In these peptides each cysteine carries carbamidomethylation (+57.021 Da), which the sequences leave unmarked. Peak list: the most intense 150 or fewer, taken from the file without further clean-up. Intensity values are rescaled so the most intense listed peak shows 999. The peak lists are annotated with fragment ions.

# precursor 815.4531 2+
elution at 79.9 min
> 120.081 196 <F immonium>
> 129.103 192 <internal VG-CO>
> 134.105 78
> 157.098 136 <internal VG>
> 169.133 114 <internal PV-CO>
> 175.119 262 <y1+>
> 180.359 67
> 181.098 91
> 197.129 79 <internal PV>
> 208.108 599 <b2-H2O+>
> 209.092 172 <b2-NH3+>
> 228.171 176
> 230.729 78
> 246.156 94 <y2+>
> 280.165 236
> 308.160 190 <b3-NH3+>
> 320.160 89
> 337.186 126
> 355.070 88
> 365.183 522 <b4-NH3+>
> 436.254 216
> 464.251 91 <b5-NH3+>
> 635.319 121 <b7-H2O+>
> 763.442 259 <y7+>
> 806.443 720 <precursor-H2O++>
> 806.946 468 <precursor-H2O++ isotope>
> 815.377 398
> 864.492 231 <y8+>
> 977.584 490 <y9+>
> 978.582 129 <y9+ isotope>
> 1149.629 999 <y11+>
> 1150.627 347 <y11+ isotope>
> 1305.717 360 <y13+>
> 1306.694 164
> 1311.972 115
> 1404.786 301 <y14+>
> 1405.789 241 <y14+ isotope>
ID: QPVGVGDLTSGLFLAR
Certainty: very high
Mods: none; Monoisotopic mass: 1628.8886 Da; Bonds covered: 8 of 15; Measured neutral mass: 1628.892 Da

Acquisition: Digestion was done with trypsin. Data were collected with HCD fragmentation on Q Exactive.